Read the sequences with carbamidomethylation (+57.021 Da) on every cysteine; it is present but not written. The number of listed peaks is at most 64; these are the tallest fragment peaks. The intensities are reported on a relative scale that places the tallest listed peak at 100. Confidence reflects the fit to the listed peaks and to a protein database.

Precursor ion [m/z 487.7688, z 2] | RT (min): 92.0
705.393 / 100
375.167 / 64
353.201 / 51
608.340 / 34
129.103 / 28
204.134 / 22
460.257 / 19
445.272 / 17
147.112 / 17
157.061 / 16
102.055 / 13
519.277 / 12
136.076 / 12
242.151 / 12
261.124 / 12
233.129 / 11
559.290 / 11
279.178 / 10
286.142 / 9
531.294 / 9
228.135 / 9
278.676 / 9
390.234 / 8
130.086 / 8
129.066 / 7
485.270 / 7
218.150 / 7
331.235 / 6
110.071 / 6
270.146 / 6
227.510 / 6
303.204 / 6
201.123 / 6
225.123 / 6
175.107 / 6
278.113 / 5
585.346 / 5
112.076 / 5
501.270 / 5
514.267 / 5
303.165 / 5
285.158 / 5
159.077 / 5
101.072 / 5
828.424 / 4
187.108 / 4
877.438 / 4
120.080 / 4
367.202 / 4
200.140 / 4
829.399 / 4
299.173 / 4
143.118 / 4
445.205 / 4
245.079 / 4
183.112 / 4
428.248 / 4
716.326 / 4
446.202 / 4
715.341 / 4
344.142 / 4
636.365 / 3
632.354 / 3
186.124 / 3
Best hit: [Formyl]-QIPYNIAK
Match probability: 0.90
Monoisotopic mass: 973.5233 Da | Precursor mass error: -0.2 ppm | Bonds covered: 7 of 7 | Organism: Saccharomyces cerevisiae | Measured neutral mass: 973.523 Da | Order not fixed by the main ion series: none
Matched peaks: y1 147.11, y2 218.15, y3 331.24, y4 445.27, y5 608.34, y6 705.39, y6++ 353.20, b1 157.06, b2 270.15, b3 367.20, b7 828.42, y1-H2O 129.10, y1-NH3 130.09, y2-H2O 200.14, y2-NH3 201.12, y4-NH3 428.25, a1 129.07, a2 242.15, internal-NI 228.14, internal-PY-CO 233.13, internal-PY 261.12, internal-YN 278.11, internal-NIA 299.17, internal-PYN 375.17, internal-PYNIA 559.29, immonium Q 101.07, immonium Y 136.08

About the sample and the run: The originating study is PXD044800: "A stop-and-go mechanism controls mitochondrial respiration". Sample species: Saccharomyces cerevisiae. The study asks how assembly of respiratory complex IV and ATP synthase (complex V) is coordinated in yeast mitochondria, identifying the protein Mra1 as a brake on complex IV assembly. Mitochondria from wild-type and knockout yeast were analysed by complexome profiling (blue-native gel slices) and by differential label-free proteomics of triplicate mitochondrial preparations. The sample: material: mitochondria. Protein cleavage by trypsin. Run on Orbitrap Exploris 480.